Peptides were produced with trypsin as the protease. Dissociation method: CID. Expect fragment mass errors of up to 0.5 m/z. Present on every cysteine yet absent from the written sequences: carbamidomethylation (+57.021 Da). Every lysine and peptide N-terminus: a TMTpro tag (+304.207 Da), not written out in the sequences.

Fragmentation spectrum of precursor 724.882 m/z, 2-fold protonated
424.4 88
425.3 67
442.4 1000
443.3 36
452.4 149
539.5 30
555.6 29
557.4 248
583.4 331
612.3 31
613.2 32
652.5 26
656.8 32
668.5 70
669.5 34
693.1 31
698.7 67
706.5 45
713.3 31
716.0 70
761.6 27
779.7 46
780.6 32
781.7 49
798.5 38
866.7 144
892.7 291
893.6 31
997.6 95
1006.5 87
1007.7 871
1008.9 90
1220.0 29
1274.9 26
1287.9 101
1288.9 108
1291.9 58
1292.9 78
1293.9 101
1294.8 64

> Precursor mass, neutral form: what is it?
Mass (neutral) 1447.749 Da, computed as (m/z − 1.00728) × 2.

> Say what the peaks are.
  442.4 y4
  557.4 y5 +D
  866.7 y8 +PPD
  997.6 y9 +M
  452.4 b1 +F
  583.4 b2 +M
  892.7 b5 +PPD
  1007.7 b6 +D
  1274.9 b9 +PLG
  539.5 y5-H2O
  555.6 a2
  652.5 a3
  424.4 a1 or y4-H2O
  716.0 precursor-H2O 2+
  443.3 y4 isotope
  893.6 b5 isotope
  1008.9 b6 isotope

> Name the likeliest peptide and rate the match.
  FMPPDDPLGR (95%)

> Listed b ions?
b1, b2, b5, b6 and b9.

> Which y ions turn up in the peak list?
y4, y5, y8 and y9.

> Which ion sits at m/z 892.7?
The peak at m/z 892.7 is b5: the first 5 residues (FMPPD), charge 1+.

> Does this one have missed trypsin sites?
None.